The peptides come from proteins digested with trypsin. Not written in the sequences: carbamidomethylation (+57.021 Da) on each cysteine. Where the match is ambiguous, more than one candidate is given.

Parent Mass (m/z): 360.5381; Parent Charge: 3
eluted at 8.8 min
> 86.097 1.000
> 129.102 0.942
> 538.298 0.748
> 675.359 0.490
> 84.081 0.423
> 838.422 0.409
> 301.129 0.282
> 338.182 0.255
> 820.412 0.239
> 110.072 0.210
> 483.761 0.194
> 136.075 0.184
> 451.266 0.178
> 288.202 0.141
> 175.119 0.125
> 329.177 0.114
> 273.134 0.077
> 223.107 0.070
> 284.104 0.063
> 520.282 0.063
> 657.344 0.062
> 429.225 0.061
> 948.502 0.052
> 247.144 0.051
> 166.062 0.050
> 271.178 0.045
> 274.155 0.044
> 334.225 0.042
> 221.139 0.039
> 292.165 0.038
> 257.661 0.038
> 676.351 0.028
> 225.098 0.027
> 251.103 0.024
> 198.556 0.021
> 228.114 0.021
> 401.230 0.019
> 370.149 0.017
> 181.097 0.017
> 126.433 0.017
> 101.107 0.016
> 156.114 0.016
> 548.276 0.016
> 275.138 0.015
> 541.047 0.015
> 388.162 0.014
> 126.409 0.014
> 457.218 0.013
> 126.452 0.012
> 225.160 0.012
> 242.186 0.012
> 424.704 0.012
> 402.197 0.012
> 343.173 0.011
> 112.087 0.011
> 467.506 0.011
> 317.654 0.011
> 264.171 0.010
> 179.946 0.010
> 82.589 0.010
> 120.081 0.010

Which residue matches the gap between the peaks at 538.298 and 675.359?
They sit 137.061 apart, and that matches histidine (H) (residue mass 137.059).

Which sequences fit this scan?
{"LKYHSYLR": "99%"}

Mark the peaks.
86.10,imm. L/I
538.30,y4
675.36,y5
84.08,imm. K-NH3
838.42,y6
301.13,internal YH
338.18,y5 2+
820.41,y6-H2O
110.07,imm. H
483.76,y7 2+
136.08,imm. Y
451.27,y3
288.20,y2
175.12,y1
329.18,y5-H2O 2+
273.13,internal YH-CO
223.11,internal SY-CO
657.34,y5-H2O
429.23,internal KYH
948.50,y7-H2O
271.18,y2-NH3
292.17,internal KY
225.10,internal HS
251.10,internal SY
370.15,internal YHS-H2O
101.11,imm. K
388.16,internal YHS
225.16,b2-NH3
242.19,b2
112.09,imm. R-NH3
264.17,internal KY-CO

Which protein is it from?
60S ribosomal protein L16 (SMACR_03924, A0A8S9A469), residues 53 to 60.